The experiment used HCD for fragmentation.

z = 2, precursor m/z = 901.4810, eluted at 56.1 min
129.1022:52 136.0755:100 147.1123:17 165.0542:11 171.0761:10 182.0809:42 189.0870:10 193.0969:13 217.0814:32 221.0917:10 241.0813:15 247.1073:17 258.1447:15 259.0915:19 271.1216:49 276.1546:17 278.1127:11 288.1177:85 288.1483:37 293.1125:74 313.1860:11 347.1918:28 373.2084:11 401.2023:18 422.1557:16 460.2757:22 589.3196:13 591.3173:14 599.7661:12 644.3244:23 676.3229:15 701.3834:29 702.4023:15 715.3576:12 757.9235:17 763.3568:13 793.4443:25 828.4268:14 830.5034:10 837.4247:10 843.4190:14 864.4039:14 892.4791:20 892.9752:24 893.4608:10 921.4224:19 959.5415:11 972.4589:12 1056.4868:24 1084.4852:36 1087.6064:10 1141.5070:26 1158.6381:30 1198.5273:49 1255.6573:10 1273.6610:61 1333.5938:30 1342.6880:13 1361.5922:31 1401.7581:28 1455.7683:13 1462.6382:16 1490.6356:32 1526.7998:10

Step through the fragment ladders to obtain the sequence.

The 2+ precursor ion, m/z 901.4810, has neutral mass 1800.947 Da.

The y series goes from the C-terminus, and its starting value is water plus a proton (19.018):
y1 147.1123: +128.0945 = K
y2 276.1546: +129.0423 = E
y3 347.1918: +71.0372 = A
y4 460.2757: +113.0839 = L/I
y5 589.3196: +129.0439 = E
y6 702.4023: +113.0827 = L/I
y7 830.5034: +128.1011 = K
y8 959.5415: +129.0381 = E
y9 1087.6064: +128.0649 = Q
y10 1158.6381: +71.0317 = A
y11 1273.6610: +115.0229 = D
y12 1401.7581: +128.0971 = K
How far from the last y ion to MH+? 400.20 = a gap that this step does not resolve

b ions, from the N-terminus, starting at a proton (1.007):
b2 217.0814: +216.0741 = perhaps D + T, or E + S (order unknown)
b3 288.1177: +71.0363 = A
b4 401.2023: +113.0846 = L/I
b6 644.3244: +243.1221 = perhaps D + K, or R + S (order unknown)
b7 715.3576: +71.0332 = A
b8 843.4190: +128.0614 = Q
b9 972.4589: +129.0399 = E
b(n) 1342.6880: +370.2291 = a gap that this step does not resolve
b(n) 1455.7683: +113.0803 = L/I
b(n) 1526.7998: +71.0315 = A
Delta (MH+ - H2O - last b): 257.14 = perhaps E + K, or R + T (order unknown)

What the steps support is (216.0741 Da)ALKDAQEKLELAEK; they leave the rest open. Any L could be I.

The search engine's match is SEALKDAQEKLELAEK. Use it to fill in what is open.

SE weighs 216.075, for the gap of 216.0741.
Its calculated mass is 1800.947 Da, and the precursor gives 1800.947.

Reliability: high
Labelled peaks: 129.1022 y1-H2O | 147.1123 y1 | 189.0870 a2 | 217.0814 b2 | 258.1447 y2-H2O | 276.1546 y2 | 288.1177 b3 | 347.1918 y3 | 373.2084 a4 | 401.2023 b4 | 460.2757 y4 | 589.3196 y5 | 644.3244 b6 | 701.3834 y12^2 | 702.4023 y6 | 715.3576 b7 | 757.9235 y13^2 | 793.4443 y14^2 | 828.4268 b15^2 | 830.5034 y7 | 843.4190 b8 | 892.4791 precursor-H2O^2 | 892.9752 precursor-NH3^2 | 959.5415 y8 | 972.4589 b9 | 1087.6064 y9 | 1158.6381 y10 | 1255.6573 y11-H2O | 1273.6610 y11 | 1342.6880 b12 | 1401.7581 y12 | 1455.7683 b13 | 1526.7998 b14